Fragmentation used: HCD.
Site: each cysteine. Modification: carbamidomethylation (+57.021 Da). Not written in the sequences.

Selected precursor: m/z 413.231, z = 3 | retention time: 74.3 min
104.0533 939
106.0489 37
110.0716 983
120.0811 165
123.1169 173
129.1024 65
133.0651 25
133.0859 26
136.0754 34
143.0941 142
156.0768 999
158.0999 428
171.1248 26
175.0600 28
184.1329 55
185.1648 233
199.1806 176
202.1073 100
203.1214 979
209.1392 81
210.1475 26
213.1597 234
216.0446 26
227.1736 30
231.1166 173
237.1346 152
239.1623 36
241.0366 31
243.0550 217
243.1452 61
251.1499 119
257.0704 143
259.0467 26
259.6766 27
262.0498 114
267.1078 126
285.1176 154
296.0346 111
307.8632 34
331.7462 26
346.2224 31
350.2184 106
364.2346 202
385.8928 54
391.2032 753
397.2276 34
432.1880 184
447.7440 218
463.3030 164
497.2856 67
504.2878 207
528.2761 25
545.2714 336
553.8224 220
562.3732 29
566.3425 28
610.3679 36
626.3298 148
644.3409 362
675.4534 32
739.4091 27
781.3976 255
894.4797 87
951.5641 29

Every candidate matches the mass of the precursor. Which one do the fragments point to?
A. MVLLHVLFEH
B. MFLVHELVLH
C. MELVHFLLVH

Candidate A.

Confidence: very high
Interpreted peaks:
  156.0768 y1
  110.0716 imm. H
  203.1214 a2
  104.0533 imm. M
  391.2032 y6^2
  644.3409 y5
  545.2714 y4
  781.3976 y6
  213.1597 int VL
  185.1648 int VL-CO
  553.8224 y9^2
  447.7440 y7^2
  504.2878 y8^2
  364.2346 int LLH
  432.1880 y3
  199.1806 int LL-CO
  231.1166 b2
  120.0811 imm. F
  463.3030 int VLLH
  285.1176 y2
  237.1346 int HV
  626.3298 y5-H2O
  267.1078 y2-H2O
  251.1499 int LH
  350.2184 int LHV
  894.4797 y7
  209.1392 int HV-CO
  497.2856 int HVLF
  227.1736 int LL